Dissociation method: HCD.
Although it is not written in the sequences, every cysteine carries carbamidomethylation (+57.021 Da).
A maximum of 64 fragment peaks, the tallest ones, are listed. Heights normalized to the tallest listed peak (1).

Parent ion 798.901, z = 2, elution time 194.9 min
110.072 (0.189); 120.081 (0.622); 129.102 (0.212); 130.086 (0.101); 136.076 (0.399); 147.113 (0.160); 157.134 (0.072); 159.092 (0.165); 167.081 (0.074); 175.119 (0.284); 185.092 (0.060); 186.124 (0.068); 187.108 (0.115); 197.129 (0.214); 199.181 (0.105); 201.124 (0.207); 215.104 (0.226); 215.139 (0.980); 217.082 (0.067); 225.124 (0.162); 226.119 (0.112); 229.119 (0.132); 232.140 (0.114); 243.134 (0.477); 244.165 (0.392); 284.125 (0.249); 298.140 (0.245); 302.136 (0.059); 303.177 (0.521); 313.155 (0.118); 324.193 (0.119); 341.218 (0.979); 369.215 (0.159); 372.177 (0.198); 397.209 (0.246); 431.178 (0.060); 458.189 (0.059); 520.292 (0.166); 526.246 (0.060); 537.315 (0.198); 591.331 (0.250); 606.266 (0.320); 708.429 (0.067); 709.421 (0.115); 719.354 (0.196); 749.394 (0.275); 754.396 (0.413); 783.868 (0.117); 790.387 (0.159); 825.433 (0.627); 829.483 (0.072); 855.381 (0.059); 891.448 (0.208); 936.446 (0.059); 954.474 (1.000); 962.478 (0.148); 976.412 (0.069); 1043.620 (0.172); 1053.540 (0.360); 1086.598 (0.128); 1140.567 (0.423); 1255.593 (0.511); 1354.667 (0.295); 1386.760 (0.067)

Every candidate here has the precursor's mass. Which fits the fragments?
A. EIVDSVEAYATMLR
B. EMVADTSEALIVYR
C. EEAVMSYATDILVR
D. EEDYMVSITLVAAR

Candidate A: EIVDSVEAYATMLR. Per candidate, the matched b and y ions number 11 for A, 1 for B, 1 for C and 1 for D.

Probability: 0.99
Explained peaks: 136.076 imm Y | 175.119 y1 | 187.108 int(SV) | 201.124 int(VE-CO) | 215.104 int(VD) | 215.139 a2 | 225.124 b2-H2O | 229.119 int(VE) | 243.134 b2 | 284.125 int(VDS-H2O) | 302.136 int(VDS) | 324.193 b3-H2O | 431.178 int(DSVE) | 520.292 y4 | 526.246 b5-H2O | 591.331 y5 | 754.396 y6 | 790.387 p-NH3 2+ | 825.433 y7 | 954.474 y8 | 1053.540 y9 | 1140.567 y10 | 1255.593 y11 | 1354.667 y12